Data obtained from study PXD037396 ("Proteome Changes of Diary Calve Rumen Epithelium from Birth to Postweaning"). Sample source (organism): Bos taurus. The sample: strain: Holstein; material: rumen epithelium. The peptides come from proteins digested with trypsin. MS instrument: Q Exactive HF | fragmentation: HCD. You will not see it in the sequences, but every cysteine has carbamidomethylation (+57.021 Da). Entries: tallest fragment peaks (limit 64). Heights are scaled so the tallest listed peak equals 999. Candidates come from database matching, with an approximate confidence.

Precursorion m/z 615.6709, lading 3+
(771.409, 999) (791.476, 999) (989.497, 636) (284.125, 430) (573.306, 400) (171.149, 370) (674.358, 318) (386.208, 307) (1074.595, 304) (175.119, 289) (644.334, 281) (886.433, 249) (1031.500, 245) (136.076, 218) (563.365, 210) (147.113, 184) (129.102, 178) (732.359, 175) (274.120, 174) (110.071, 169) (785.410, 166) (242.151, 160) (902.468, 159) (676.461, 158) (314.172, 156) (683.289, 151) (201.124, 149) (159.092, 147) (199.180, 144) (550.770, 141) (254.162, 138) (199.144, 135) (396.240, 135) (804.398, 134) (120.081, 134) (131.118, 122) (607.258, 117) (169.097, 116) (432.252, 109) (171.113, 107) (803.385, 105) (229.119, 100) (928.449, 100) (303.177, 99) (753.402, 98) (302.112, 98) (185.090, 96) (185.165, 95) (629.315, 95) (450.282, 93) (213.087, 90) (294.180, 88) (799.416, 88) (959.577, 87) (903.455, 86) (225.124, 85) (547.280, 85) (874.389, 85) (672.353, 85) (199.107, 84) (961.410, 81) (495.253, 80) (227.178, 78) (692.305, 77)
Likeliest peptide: PRPVILDPADPTGNVAGR (prob. 99%)
Mods: none | Elemental formula: C80H133N25O25 | Mass error: +0.2 ppm | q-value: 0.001 | Precursor neutral mass: 1843.991 Da
Fragment matches:
ion	m/z
int(PA)	169.10
int(VA)	171.11
y1	175.12
int(DP-CO)	185.09
int(PT)	199.11
int(LD-CO)	201.12
int(DP)	213.09
int(LD)	229.12
b2	254.16
int(DPA)	284.13
y3	303.18
y8 2+	386.21
b7 2+	396.24
b4	450.28
b5	563.37
y6	573.31
y7	674.36
y8-H2O	753.40
y8	771.41
b7	791.48
y9	886.43
b10	1074.60